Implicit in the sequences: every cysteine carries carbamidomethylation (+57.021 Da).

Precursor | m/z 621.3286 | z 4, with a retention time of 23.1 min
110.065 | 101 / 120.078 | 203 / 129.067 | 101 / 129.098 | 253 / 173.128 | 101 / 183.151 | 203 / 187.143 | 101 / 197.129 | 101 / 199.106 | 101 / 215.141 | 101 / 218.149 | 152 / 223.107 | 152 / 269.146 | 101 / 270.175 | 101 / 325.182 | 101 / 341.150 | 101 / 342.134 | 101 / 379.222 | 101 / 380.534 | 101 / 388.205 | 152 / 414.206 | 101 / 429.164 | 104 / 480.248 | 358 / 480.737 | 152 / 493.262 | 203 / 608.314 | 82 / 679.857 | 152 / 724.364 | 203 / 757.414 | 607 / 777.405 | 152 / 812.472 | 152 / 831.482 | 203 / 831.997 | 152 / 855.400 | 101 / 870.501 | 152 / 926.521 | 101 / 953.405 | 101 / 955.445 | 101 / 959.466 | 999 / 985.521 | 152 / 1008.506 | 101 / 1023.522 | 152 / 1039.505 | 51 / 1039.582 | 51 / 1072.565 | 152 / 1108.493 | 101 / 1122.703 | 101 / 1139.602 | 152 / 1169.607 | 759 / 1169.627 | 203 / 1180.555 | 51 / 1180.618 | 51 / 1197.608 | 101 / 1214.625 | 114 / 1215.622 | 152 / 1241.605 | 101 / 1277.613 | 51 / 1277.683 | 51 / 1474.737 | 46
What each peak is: 959.466 -> y9+ | 1169.607 -> y11+ | 757.414 -> b8+ | 493.262 -> b10++ | 870.501 -> b9+ | 218.149 -> y2+ | 388.205 -> b3+ | 985.521 -> b10+ | 1072.565 -> y10+ | 1139.602 -> b12-H2O+ | 1215.622 -> b13+ isotope | 1214.625 -> b13+ | 429.164 -> int(PDES)
Putative peptide: HHLIGGAAIDATGVPLPDESLEAAK - 90%
Molecular formula: C109H176N30O36
Calculated mass: 2481.2864 Da
Error: -0.4 ppm
Intensity explained: 41%
Bond coverage: 9 of 24
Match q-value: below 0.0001
Order taken from the database: H1-L3, I4-A8, A11-G13, P17-A23, A24-K25

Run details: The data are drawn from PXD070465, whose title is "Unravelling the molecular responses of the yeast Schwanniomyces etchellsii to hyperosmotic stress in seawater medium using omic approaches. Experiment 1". Experimental condition: organism: Schwanniomyces etchellsii; strain: CECT 11406; material: yeast cells. Proteins were proteolysed with trypsin. Source instrument: TripleTOF 6600+.